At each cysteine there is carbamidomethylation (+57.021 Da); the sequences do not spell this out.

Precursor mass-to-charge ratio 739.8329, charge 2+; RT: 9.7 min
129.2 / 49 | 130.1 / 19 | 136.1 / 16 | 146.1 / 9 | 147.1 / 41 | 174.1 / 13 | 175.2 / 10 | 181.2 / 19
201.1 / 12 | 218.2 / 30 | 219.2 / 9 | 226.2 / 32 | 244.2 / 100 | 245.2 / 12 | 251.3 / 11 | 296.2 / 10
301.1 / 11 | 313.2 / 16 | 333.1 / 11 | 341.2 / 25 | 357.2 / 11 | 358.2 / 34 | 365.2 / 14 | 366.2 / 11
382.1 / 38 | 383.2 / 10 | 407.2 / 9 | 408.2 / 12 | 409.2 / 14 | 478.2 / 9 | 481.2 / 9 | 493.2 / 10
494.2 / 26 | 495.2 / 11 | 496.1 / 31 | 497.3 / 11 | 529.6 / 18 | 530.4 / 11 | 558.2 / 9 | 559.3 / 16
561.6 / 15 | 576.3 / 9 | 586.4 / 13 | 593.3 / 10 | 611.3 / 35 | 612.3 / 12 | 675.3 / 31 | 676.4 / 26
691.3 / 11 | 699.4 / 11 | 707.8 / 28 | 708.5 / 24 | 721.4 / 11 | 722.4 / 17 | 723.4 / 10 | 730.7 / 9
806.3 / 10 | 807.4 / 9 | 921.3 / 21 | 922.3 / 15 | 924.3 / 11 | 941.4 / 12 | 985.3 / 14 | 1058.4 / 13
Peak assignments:
y1: 147.1
y2: 218.2
y3: 365.2
y8: 985.3
y8(2+): 493.2
b2: 244.2
b3: 357.2
b4: 494.2
b8: 924.3
y1-H2O: 129.2
y2-NH3: 201.1
b2-H2O: 226.2
b4 isotope: 495.2
Best hit: KDLHDDAEW(kyn)M(ox)AK (prob. 90%)
Mods: oxidation to kynurenine on W9 and oxidation on M10; Precursor neutral mass: 1477.651 Da; Order not shown by the fragments: K1-D2, D5-E8

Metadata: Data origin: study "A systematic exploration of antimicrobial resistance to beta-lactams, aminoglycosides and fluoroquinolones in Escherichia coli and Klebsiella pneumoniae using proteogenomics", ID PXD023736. The sample analysed here came from Escherichia coli. Sample conditions: material: cell pellet; medium: Mueller-Hinton II broth; time: overnight culture. Protease for the digest: trypsin. Which instrument and fragmentation? Orbitrap Fusion Lumos and HCD. Fragment masses are of low resolution, good to about 0.5 m/z.